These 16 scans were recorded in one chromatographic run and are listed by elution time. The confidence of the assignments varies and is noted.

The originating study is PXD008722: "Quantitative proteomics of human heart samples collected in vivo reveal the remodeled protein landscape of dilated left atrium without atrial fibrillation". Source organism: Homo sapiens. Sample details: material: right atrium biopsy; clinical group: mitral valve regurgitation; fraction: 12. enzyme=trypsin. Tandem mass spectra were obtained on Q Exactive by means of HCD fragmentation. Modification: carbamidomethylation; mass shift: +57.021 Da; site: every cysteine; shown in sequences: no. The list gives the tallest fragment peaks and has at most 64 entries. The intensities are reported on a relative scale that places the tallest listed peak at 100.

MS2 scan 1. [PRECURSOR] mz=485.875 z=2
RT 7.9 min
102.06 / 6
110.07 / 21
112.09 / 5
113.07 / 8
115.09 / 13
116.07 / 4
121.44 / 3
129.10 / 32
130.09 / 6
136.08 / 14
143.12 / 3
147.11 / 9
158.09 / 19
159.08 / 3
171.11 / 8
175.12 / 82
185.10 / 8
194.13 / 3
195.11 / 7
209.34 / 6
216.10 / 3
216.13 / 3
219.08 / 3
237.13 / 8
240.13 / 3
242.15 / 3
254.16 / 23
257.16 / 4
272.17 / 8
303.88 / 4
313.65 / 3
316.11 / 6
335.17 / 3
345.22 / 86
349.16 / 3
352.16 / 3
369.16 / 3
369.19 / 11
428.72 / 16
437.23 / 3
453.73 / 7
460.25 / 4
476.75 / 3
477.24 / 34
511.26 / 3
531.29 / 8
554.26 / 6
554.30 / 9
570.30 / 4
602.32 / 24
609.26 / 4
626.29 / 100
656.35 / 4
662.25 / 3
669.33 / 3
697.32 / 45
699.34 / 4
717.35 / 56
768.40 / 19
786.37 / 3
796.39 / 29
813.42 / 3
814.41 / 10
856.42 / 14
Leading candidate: unknown
Measured neutral mass: 969.735 Da

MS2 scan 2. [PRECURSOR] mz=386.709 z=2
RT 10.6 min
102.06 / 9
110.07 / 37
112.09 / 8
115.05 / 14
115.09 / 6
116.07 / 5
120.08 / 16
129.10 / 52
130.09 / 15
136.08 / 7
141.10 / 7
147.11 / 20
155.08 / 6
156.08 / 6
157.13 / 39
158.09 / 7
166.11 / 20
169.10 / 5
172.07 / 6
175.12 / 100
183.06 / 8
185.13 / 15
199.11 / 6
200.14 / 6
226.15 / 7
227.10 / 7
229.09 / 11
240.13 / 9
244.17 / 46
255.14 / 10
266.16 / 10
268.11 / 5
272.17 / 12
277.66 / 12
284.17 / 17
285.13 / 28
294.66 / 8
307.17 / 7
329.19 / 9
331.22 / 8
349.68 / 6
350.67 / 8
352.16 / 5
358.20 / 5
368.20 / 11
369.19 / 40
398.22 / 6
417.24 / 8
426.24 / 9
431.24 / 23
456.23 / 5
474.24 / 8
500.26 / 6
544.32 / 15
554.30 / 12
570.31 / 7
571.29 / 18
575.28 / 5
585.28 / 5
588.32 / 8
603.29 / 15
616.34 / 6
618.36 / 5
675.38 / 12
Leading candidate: GGNIFHK (confidence 0.95)
Molecular formula: C35H53N11O9
Matched intensity: 28%
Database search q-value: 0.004
Measured neutral mass: 771.403 Da
Ion assignments: [(110.07, "imm. H"), (115.05, "b2"), (120.08, "imm. F"), (129.10, "y1-H2O"), (130.09, "y1-NH3"), (147.11, "y1"), (229.09, "b3"), (266.16, "y2-H2O"), (284.17, "y2"), (349.68, "y6-NH3++"), (358.20, "y6++"), (398.22, "IFH internal"), (431.24, "y3"), (544.32, "y4")]

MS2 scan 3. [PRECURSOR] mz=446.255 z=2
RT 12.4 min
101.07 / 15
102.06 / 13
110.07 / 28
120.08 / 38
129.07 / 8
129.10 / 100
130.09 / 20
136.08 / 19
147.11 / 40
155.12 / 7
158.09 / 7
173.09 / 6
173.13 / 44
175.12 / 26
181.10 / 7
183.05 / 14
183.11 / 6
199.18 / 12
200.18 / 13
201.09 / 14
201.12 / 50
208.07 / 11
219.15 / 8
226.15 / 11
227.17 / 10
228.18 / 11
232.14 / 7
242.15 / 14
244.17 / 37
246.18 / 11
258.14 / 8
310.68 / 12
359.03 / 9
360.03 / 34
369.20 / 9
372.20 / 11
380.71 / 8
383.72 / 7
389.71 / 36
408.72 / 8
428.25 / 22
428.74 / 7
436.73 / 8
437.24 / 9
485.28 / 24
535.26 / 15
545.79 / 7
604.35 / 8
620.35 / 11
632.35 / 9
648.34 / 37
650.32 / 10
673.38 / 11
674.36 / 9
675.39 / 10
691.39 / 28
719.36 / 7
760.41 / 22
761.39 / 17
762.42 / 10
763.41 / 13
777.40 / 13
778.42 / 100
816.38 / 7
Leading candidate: KESRPFK (confidence 0.20) or KYRAEPK (confidence 0.10) or KESRFPK (confidence 0.05)
Measured neutral mass: 890.495 Da
Ion assignments (top candidate): [(102.06, "imm. E"), (120.08, "imm. F"), (129.10, "y1-H2O"), (130.09, "y1-NH3"), (147.11, "y1"), (258.14, "b2"), (763.41, "y6")]

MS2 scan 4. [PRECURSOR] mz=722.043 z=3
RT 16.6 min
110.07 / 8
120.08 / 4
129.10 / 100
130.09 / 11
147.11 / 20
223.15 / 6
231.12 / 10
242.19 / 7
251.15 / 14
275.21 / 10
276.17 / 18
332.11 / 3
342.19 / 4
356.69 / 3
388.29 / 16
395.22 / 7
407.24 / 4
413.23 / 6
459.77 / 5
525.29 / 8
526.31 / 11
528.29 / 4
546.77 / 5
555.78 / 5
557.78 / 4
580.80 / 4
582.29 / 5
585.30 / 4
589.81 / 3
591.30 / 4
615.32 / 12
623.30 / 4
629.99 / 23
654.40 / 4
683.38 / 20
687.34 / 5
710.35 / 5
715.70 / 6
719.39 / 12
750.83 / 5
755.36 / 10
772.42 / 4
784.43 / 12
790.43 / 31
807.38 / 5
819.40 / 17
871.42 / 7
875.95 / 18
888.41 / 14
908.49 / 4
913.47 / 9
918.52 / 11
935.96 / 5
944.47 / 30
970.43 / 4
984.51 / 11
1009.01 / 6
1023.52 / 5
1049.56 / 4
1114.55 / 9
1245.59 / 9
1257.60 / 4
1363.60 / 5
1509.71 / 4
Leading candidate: none found
Measured neutral mass: 2163.107 Da

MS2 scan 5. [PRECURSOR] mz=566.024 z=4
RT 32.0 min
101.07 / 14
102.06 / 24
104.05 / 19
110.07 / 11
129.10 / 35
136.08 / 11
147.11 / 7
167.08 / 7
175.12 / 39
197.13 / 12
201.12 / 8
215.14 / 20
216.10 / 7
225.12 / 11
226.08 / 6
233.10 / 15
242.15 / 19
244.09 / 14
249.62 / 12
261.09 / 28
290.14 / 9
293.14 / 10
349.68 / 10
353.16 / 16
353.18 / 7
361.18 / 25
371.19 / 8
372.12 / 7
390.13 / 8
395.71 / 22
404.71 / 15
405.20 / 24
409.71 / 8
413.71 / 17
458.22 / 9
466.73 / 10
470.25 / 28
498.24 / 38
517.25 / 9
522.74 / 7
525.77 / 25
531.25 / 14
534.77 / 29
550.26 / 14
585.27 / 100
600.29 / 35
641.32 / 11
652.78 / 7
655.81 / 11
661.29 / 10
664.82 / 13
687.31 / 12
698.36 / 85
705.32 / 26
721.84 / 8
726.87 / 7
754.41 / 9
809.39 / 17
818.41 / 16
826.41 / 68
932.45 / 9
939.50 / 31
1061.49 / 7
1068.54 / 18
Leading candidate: unknown
Measured neutral mass: 2260.067 Da

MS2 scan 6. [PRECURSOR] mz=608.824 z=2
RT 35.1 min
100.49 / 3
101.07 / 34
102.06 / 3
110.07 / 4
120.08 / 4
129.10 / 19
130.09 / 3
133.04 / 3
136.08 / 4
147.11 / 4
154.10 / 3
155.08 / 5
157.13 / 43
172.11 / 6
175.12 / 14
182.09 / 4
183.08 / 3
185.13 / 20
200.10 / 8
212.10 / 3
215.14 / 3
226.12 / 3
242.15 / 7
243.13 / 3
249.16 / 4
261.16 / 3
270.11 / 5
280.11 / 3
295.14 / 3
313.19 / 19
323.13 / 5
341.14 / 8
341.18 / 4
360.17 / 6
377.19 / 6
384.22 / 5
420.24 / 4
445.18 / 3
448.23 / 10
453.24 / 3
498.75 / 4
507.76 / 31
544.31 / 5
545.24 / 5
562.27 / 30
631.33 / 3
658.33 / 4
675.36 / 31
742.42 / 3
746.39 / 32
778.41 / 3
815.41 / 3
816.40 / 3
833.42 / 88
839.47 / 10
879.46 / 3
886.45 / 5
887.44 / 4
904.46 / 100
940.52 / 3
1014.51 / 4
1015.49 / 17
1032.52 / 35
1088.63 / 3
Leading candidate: no peptide assigned
Measured neutral mass: 1215.633 Da

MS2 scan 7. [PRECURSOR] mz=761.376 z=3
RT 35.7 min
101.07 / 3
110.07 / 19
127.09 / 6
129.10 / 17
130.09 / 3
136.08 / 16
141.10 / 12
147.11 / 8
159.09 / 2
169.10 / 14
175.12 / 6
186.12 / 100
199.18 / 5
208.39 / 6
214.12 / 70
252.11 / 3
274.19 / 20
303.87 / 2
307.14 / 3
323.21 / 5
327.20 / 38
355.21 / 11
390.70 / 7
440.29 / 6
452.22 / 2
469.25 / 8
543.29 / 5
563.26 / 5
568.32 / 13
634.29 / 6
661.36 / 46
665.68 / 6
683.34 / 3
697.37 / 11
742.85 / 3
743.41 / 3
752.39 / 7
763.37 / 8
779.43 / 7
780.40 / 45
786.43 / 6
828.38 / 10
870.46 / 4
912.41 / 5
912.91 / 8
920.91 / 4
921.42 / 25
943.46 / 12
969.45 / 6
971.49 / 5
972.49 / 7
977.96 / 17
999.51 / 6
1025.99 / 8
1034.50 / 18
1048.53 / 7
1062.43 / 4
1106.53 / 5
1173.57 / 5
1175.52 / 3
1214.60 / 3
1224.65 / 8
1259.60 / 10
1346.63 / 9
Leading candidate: unassigned
Measured neutral mass: 2281.106 Da
Seems to contain ions of: NVIIWGNHSSTQYPDVNHAK/3 at m/z 760.71, with y1 147.11, b2 214.12, b3 327.20, y3 355.21, b4 440.29, y4 469.25, y5 568.32, y6 683.34, y7 780.40, y8 943.46, y11 1259.60, y12 1346.63

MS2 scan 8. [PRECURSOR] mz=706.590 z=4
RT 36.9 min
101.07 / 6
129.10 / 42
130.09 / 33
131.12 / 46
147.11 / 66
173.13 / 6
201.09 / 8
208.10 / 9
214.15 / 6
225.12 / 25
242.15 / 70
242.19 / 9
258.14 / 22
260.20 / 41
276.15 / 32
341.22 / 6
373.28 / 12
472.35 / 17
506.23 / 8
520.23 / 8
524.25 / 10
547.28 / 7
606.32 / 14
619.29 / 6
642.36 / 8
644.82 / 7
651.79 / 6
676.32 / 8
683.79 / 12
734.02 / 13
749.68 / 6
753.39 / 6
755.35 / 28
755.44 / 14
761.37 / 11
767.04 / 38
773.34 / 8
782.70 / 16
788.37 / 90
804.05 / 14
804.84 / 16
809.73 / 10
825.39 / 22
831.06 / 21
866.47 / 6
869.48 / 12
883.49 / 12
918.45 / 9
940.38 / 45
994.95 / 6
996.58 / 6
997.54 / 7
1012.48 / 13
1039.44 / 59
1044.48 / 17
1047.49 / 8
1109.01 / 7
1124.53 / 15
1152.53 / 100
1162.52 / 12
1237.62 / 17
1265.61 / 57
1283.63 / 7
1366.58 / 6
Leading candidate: no confident match
Measured neutral mass: 2822.331 Da

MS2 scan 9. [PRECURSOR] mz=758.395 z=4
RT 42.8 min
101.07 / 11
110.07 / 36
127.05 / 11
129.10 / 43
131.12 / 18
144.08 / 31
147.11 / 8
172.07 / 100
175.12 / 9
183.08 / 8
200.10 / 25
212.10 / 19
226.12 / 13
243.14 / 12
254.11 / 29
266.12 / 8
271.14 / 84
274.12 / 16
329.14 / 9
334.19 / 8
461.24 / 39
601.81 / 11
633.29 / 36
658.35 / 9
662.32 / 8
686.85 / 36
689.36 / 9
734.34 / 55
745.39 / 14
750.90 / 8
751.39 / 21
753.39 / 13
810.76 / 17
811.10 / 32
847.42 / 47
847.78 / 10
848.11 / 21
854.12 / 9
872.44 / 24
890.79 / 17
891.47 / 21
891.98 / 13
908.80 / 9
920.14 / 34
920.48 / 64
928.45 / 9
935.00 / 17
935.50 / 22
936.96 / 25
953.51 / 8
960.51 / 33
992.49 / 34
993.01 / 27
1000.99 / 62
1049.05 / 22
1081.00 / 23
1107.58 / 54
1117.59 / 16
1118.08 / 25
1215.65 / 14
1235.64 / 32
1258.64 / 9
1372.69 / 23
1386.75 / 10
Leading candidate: none found
Measured neutral mass: 3029.551 Da

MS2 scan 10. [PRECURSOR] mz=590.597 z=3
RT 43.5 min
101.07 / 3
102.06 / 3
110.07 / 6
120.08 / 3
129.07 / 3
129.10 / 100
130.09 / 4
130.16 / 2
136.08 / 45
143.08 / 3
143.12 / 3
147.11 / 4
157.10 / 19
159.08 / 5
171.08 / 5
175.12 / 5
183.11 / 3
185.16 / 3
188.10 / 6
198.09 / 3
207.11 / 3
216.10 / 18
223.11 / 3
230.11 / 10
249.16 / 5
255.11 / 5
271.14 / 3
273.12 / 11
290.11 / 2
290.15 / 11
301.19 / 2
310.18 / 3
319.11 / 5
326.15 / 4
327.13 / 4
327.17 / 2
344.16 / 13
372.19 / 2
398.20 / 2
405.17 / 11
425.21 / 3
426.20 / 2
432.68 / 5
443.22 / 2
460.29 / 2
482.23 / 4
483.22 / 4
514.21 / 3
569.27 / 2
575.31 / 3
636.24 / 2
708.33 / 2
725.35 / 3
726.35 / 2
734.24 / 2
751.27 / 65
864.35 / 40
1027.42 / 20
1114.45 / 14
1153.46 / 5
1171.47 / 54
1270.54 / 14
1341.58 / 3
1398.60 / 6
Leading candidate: no reliable match
Measured neutral mass: 1768.769 Da

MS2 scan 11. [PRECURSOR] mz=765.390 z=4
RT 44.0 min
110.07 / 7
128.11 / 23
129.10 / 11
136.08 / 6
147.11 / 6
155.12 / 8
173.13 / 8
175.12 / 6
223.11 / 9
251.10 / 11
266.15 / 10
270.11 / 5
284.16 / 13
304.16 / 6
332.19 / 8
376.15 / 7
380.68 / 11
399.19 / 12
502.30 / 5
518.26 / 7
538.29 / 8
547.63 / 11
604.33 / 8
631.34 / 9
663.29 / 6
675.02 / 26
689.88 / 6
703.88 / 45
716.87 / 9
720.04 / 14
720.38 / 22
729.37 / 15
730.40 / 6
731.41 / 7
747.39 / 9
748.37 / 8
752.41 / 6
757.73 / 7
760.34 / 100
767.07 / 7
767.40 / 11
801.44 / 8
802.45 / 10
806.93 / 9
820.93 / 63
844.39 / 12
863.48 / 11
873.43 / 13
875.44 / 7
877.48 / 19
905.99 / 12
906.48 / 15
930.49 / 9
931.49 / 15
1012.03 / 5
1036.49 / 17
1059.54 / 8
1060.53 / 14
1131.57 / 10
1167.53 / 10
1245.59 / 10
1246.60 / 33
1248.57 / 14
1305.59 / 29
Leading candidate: none found
Measured neutral mass: 3057.531 Da

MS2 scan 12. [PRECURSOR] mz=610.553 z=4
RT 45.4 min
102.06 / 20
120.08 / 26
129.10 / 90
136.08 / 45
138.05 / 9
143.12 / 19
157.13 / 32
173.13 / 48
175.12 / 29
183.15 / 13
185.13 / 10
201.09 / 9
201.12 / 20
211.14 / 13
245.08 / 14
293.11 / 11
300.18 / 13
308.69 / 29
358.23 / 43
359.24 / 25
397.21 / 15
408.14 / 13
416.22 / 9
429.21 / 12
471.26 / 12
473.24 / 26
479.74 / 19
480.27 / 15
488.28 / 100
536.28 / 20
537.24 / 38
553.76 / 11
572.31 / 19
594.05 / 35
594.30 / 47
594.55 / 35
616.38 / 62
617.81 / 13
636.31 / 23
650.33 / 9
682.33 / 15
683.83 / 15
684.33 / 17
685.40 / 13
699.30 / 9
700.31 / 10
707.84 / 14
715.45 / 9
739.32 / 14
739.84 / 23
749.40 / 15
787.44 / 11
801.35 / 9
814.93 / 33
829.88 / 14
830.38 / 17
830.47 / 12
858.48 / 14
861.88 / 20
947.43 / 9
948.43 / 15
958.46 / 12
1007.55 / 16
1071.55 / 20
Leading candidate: unassigned
Measured neutral mass: 2438.183 Da

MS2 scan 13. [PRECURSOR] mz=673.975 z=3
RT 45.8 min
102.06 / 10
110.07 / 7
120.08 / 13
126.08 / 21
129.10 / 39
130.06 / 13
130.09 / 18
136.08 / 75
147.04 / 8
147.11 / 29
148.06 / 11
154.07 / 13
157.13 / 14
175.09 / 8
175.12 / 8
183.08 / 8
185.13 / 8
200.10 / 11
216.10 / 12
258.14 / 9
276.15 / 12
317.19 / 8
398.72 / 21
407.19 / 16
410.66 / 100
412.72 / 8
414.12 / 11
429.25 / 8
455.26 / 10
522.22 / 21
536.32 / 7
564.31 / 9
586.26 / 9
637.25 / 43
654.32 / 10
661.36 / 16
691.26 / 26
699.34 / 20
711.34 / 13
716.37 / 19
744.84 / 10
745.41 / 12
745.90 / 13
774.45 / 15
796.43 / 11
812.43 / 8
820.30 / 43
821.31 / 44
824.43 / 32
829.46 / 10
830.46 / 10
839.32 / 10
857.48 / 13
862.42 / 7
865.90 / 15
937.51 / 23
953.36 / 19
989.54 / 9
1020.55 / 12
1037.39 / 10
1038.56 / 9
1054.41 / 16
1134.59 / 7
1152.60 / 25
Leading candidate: none found
Measured neutral mass: 2018.903 Da

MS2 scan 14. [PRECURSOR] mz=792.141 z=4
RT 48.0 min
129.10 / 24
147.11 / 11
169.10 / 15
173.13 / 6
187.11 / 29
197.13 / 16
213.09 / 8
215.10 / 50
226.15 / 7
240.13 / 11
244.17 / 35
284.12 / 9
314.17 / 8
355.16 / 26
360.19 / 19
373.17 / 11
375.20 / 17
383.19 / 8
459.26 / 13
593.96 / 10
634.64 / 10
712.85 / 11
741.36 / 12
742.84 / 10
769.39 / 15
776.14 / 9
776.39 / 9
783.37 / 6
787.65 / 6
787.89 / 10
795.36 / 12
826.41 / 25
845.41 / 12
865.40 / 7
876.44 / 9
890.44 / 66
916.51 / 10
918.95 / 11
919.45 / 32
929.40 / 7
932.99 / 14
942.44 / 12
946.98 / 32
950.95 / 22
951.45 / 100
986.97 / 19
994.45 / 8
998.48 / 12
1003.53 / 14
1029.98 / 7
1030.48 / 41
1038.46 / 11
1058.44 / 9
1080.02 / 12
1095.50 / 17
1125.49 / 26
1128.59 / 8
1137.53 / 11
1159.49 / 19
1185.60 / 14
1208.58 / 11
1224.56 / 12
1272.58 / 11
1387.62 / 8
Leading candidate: unknown
Measured neutral mass: 3164.535 Da

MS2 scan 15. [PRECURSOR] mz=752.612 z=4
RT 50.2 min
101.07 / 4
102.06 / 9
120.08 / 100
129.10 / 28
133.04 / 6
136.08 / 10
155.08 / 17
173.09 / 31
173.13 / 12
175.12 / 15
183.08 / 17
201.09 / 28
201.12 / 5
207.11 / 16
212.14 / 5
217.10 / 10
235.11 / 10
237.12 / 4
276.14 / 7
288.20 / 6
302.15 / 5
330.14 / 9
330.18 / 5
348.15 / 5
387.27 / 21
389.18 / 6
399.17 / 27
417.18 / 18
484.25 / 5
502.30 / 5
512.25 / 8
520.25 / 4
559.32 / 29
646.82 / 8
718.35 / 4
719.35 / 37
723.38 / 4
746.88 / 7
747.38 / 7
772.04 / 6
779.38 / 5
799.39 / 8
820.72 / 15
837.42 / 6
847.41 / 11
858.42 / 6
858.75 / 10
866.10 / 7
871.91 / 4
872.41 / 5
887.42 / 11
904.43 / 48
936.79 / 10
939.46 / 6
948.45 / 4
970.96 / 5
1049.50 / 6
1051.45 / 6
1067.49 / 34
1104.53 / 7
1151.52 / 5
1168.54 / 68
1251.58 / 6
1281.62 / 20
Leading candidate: EAFSLFDRTPTGEM(+15.99)KITYGQCGDVLR (confidence 0.99)
Molecular formula: C130H203N35O43S2
Matched intensity: 76%
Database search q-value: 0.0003
Measured neutral mass: 3006.419 Da
Ion assignments: [(101.07, "imm. Q"), (102.06, "a1"), (120.08, "imm. F"), (133.04, "imm. C(cam)"), (136.08, "imm. Y"), (173.09, "a2"), (173.13, "SL-CO internal"), (175.12, "y1"), (183.08, "b2-H2O"), (201.09, "b2"), (201.12, "SL internal"), (207.11, "FS-CO internal"), (217.10, "FS-H2O internal"), (235.11, "FS internal"), (276.14, "M(+15.99)K internal"), (288.20, "y2"), (330.14, "b3-H2O"), (348.15, "b3"), (387.27, "y3"), (417.18, "b4-H2O"), (502.30, "y4"), (520.25, "FDRT internal"), (559.32, "y5"), (719.35, "y6"), (820.72, "y21+++"), (847.41, "y7"), (858.42, "y22+++"), (858.75, "y22+++ M+1"), (871.91, "y15++"), (872.41, "y15++ M+1"), (887.42, "y23+++"), (904.43, "y8"), (948.45, "b8-H2O"), (1049.50, "b9-H2O"), (1067.49, "y9"), (1151.52, "y10-NH3"), (1168.54, "y10"), (1281.62, "y11")]

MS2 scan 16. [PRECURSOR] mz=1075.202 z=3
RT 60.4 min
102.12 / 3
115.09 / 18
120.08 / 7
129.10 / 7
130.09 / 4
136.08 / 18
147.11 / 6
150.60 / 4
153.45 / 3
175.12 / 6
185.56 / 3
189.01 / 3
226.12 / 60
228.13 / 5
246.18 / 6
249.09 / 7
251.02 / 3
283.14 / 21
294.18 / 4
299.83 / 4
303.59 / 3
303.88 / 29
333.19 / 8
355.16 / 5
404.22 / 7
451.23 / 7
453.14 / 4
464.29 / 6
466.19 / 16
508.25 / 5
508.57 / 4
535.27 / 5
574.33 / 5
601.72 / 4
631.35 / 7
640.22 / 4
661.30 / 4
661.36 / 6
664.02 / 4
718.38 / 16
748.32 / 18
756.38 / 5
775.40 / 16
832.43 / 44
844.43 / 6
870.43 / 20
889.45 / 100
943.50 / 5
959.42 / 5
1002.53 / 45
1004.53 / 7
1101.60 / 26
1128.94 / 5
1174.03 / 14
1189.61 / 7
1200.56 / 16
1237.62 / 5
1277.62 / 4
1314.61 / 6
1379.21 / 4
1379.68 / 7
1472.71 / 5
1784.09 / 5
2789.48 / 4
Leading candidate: no confident match
Measured neutral mass: 3222.584 Da